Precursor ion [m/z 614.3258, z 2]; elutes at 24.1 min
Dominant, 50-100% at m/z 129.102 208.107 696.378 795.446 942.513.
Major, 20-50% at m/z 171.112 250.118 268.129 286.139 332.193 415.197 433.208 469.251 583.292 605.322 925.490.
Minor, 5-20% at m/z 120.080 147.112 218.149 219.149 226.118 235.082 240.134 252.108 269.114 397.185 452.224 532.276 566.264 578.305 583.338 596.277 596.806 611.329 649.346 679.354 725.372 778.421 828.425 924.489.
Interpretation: [+42.0106]-DKFVLNHNAK
Estimated confidence: good
Other possibilities: none
Monoisotopic mass: 1226.6408 Da
Matched intensity: 71%
Bonds covered: 8 of 9
Protein's organism: Flavobacterium johnsoniae
Measured neutral mass: 1226.637 Da
Residues the ladder does not order: D1-K2
Fragment matches:
m/z 120.08: imm. F
m/z 129.10: y1-H2O
m/z 147.11: y1
m/z 218.15: y2
m/z 252.11: int(NH)
m/z 268.13: b2-H2O
m/z 269.11: b2-NH3
m/z 286.14: b2
m/z 332.19: y3
m/z 415.20: b3-H2O
m/z 433.21: b3
m/z 452.22: y4-NH3
m/z 469.25: y4
m/z 532.28: b4
m/z 566.26: y5-NH3
m/z 583.29: y5
m/z 605.32: precursor-H2O^2
m/z 679.35: y6-NH3
m/z 696.38: y6
m/z 778.42: y7-NH3
m/z 795.45: y7
m/z 925.49: y8-NH3
m/z 942.51: y8

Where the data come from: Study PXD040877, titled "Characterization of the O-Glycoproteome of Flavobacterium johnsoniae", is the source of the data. Sample origin: Flavobacterium johnsoniae UW101. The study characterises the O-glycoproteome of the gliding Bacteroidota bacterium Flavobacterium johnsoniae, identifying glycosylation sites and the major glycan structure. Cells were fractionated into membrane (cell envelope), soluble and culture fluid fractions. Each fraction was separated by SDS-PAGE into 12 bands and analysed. Sample details: strain: UW101; extract: SDS-PAGE gel bands, trypsin digest. The protease here was trypsin. Instrument | Orbitrap Fusion Lumos.